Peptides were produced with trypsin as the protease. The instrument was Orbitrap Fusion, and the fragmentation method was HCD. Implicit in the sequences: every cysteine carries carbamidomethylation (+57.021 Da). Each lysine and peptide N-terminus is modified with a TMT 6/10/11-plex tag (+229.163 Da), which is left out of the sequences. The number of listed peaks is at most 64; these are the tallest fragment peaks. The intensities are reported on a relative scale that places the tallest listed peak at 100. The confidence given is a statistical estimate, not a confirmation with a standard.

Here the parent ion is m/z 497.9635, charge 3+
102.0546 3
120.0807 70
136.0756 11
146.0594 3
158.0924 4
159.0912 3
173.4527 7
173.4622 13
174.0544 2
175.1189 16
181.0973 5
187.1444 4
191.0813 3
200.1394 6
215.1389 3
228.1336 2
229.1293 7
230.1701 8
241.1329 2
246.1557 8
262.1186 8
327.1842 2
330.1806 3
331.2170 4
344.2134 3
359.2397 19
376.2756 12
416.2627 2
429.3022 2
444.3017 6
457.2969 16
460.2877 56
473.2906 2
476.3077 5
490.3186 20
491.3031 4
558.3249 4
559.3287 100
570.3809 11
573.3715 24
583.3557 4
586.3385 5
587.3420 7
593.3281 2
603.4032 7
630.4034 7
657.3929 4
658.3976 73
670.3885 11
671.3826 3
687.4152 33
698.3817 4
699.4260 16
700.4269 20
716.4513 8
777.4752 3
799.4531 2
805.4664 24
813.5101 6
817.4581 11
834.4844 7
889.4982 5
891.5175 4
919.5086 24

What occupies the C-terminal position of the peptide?
Arginine [R].

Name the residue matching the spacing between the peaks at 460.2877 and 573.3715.
Subtraction gives 113.0838, which matches the residue mass of leucine or isoleucine (L/I) (113.0841).

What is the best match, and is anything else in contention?
TLDVFNITIAR
Conf.: secure
Other contenders: none in contention

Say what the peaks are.
559.3287,b3
658.3976,b4
120.0807,imm(F)
460.2877,y4
687.4152,y6
919.5086,b6
805.4664,b5
573.3715,y5
359.2397,y3
175.1189,y1
670.3885,y6-NH3
817.4581,y7-NH3
262.1186,int FN
230.1701,tag ion
246.1557,y2
834.4844,y7
229.1293,y2-NH3
630.4034,a4
444.3017,b2
200.1394,int NI-CO
331.2170,b1
891.5175,a6
187.1444,int IT-CO
158.0924,y1-NH3
344.2134,y6++
215.1389,int IT
777.4752,a5
228.1336,int NI